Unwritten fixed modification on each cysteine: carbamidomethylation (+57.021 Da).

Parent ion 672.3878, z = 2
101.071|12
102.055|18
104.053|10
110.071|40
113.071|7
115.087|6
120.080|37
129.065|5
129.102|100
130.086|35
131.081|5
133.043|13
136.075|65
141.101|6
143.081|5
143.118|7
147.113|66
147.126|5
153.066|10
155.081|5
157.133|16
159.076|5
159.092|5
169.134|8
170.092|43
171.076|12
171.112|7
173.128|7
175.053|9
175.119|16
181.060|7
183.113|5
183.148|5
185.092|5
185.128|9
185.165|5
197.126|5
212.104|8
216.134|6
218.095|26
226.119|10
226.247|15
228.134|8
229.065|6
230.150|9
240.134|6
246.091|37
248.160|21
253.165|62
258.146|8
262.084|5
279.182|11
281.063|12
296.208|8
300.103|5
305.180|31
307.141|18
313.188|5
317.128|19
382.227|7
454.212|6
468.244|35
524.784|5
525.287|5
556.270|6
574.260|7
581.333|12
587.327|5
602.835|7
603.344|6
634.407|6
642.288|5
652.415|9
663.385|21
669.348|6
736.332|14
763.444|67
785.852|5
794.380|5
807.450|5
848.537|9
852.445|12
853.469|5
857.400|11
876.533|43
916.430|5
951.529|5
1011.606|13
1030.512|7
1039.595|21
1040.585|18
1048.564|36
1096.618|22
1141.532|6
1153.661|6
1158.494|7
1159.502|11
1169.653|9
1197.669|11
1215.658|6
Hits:
  [Delta:H(2)C(2)]-LRPVAAEIYGTK (prob. 85%)
Theoretical neutral mass: 1342.7609 Da
Precursor error: +0.1 ppm
Intensity explained: 47%
Observed mass: 1342.761 Da
Order not fixed by the main ion series: none
Fragment matches:
| m/z | ion |
|---|---|
| 102.055 | E immonium |
| 129.102 | y1-H2O |
| 130.086 | y1-NH3 |
| 136.075 | Y immonium |
| 147.113 | y1 |
| 230.150 | y2-H2O |
| 248.160 | y2 |
| 279.182 | b2-NH3 |
| 296.208 | b2 |
| 305.180 | y3 |
| 382.227 | b7++ |
| 468.244 | y4 |
| 524.784 | y10++ |
| 525.287 | y10++ isotope |
| 581.333 | y5 |
| 602.835 | y11++ |
| 634.407 | b6 |
| 663.385 | p-H2O++ |
| 763.444 | b7 |
| 848.537 | a8 |
| 852.445 | y8 |
| 876.533 | b8 |
| 951.529 | y9 |
| 1039.595 | b9 |
| 1048.564 | y10 |
| 1096.618 | b10 |
| 1197.669 | b11 |

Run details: Protease used: trypsin. The instrument used was Orbitrap Exploris 480.